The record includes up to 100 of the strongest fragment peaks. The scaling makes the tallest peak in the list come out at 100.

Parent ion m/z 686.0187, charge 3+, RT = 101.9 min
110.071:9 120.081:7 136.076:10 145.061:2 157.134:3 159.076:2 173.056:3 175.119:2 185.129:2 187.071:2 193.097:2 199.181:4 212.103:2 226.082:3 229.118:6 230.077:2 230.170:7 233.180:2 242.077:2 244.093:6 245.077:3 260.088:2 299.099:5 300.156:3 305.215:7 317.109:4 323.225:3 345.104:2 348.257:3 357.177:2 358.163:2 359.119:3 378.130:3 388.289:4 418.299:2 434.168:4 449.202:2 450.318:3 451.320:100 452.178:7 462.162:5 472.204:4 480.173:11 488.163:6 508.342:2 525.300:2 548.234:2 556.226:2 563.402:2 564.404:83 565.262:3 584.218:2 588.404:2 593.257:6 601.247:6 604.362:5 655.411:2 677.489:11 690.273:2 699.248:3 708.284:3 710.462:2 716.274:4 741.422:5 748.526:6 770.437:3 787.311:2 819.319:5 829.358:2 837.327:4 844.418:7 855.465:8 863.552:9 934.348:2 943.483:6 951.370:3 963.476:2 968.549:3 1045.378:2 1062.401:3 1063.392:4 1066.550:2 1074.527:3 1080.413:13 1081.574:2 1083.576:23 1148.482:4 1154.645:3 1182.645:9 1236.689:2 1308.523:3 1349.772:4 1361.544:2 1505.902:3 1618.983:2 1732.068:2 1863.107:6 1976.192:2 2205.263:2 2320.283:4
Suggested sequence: DGSGYIDENELDALLK[TMTpro]
Conf.: 99%
Formula: C83[13C]7H143N19[15N]2O33
Theoretical neutral mass: 2055.0333 Da
Precursor mass error: +0.5 ppm
Share of listed intensity explained: 64%
Cleavages seen: 14 of 15
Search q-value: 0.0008
Protein: Calretinin (Calb2, P47728)
Protein's organism: Rattus norvegicus
Measured neutral mass: 2055.034 Da
Peak labels:
136.076: Imm-Y
145.061: a2+
157.134: int(AL-CO)
159.076: int(DA-CO)
173.056: b2+
185.129: int(AL)
187.071: int(DA)
226.082: int(EN-H2O)
229.118: int(ID)
242.077: b3-H2O+
244.093: int(EN)
245.077: int(DE)
260.088: b3+
299.099: b4-H2O+
300.156: int(LDA)
305.215: tag ion
317.109: b4+
357.177: int(NEL)
358.163: int(IDE)
359.119: int(DEN)
449.202: int(GYID)
451.320: y1+
452.178: a5+
462.162: b5-H2O+
472.204: int(IDEN)
480.173: b5+
488.163: int(DENE)
564.404: y2+
565.262: a6+
593.257: b6+
677.489: y3+
690.273: b7-H2O+
708.284: b7+
748.526: y4+
819.319: b8-H2O+
837.327: b8+
863.552: y5+
934.348: b9-NH3+
951.370: b9+
1062.401: b10-H2O+
1063.392: b10-NH3+
1080.413: b10+
1308.523: b12+
1361.544: b13-H2O+

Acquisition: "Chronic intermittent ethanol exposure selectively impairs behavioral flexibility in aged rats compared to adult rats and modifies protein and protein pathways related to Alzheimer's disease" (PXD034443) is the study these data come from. Derived from Rattus norvegicus. Sample conditions: material: hippocampus; time: young adult (8 weeks old at start); tmt mix: ethanol gavage and water gavage rats; fraction: 9. The digest was prepared with trypsin. Instrument used: Q Exactive HF.